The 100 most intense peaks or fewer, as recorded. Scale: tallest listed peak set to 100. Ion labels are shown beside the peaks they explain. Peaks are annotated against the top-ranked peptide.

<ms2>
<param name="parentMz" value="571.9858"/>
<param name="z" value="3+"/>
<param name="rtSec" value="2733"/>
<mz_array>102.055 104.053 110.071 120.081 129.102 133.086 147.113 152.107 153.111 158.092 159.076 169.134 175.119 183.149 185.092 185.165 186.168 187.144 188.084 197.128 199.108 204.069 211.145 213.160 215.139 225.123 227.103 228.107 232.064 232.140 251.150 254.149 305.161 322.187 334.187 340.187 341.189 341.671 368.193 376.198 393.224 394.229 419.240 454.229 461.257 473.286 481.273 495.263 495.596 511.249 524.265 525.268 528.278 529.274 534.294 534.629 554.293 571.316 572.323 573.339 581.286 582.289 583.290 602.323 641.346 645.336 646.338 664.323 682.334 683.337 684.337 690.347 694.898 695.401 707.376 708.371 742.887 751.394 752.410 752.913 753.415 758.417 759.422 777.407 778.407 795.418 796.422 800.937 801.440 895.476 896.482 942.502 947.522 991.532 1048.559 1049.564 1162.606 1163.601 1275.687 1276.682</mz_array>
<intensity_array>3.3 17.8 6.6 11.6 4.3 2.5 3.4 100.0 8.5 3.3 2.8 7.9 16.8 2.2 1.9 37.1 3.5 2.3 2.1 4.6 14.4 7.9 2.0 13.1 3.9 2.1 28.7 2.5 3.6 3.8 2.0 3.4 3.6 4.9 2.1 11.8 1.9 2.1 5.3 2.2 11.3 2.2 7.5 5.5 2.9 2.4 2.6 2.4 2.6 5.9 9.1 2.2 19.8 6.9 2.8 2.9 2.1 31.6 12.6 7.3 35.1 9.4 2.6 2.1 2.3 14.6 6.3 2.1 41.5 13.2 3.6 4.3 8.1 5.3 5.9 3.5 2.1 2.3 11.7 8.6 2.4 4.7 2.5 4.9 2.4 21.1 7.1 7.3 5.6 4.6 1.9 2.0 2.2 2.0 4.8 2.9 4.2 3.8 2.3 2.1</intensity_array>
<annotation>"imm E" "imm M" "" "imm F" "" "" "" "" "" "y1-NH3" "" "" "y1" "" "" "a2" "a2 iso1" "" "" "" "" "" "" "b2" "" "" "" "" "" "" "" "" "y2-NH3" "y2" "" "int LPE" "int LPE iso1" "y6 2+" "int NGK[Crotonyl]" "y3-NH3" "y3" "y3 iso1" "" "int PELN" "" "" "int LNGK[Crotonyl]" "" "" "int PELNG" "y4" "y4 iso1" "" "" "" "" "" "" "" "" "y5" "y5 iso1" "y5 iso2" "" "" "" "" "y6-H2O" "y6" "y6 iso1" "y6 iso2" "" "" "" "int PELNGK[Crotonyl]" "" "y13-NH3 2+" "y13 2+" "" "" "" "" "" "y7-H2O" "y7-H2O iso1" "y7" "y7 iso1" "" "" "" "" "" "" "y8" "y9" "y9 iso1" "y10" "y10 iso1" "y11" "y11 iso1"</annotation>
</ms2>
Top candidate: VLPELNGK[Crotonyl]LTGMAFR
Chance of being right: 99%
Modified residues: crotonylation on K8; Molecular formula: C78H128N20O21S; Calculated monoisotopic mass: 1712.9284 Da; Mass error: +4.2 ppm; Matched intensity: 45%; Cleavages seen: 12 of 14; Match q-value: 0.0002; Taxon: Escherichia coli; Precursor neutral mass: 1712.936 Da

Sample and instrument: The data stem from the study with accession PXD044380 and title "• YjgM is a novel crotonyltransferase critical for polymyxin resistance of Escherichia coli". Sample origin: Escherichia coli. Conditions of this sample: material: whole-cell protein; genotype: wild type; extract: crotonyl-lysine peptide enrichment. Protein cleavage by trypsin. Which instrument and fragmentation? Q Exactive and HCD.